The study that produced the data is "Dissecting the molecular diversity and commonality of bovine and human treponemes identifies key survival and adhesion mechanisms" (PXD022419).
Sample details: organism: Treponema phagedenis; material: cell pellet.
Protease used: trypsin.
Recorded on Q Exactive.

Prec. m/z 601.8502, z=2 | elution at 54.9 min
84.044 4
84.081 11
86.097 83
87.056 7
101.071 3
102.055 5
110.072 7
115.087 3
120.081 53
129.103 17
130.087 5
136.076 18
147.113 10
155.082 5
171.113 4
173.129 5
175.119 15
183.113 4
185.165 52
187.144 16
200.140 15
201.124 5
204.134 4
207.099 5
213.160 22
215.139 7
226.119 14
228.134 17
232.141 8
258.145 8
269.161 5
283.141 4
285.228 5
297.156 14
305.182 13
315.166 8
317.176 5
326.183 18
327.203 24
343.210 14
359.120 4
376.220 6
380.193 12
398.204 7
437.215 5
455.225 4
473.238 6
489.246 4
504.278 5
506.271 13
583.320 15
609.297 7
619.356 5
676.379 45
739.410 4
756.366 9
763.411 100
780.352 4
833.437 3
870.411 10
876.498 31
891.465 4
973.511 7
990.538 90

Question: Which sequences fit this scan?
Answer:
#1 VINLSGLYPAR - almost certain

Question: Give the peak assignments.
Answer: 763.411 = y(7); 990.538 = y(9); 86.097 = imm(L/I); 185.165 = a(2); 676.379 = y(6); 876.498 = y(8); 327.203 = b(3); 213.160 = b(2); 326.183 = y(3)-NH3; 136.076 = imm(Y); 228.134 = IN internal; 175.119 = y(1); 200.140 = IN-CO internal; 343.210 = y(3); 297.156 = NLS-H2O internal; 506.271 = y(4); 258.145 = LSG internal; 315.166 = NLS internal; 87.056 = imm(N); 973.511 = y(9)-NH3; 201.124 = LS internal; 619.356 = y(5); 173.129 = LS-CO internal; 183.113 = LS-H2O internal; 171.113 = GL internal; 489.246 = y(4)-NH3

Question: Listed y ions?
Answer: y1, y3, y4, y5, y6, y7, y8 and y9.

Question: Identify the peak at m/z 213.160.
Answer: m/z 213.160: b(2), the first 2 residues (VI), charge 1+.